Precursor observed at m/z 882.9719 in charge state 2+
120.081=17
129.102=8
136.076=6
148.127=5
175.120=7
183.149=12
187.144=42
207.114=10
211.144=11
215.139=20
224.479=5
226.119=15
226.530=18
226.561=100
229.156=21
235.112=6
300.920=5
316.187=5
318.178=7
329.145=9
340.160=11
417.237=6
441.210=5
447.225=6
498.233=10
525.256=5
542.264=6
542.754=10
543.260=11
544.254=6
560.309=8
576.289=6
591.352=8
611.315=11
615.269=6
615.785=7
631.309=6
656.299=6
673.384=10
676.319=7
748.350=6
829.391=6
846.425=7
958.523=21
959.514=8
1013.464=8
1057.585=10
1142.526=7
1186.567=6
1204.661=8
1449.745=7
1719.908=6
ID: TITSGTFVGDILIENGK [confident]
Bond coverage: 9 of 16
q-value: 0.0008
Source protein: Amidohydrolase (CBS1_09760, A0ABX5QU55)
Protein positions: 12-28
Species: Fervidobacterium changbaicum
Peaks accounted for:
ion	m/z
imm. F	120.081
y1-H2O	129.102
a2	187.144
b2	215.139
b3	316.187
y3	318.178
y4	447.225
y5	560.309
y6	673.384
b9-H2O	846.425
y9	958.523
y10	1057.585
y11	1204.661
y14	1449.745

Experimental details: The sample was taken from Fervidobacterium changbaicum. Sample details: strain: CBS-1; genome: CP026721. Proteins were digested with trypsin. For these measurements the instrument was Orbitrap Exploris 480.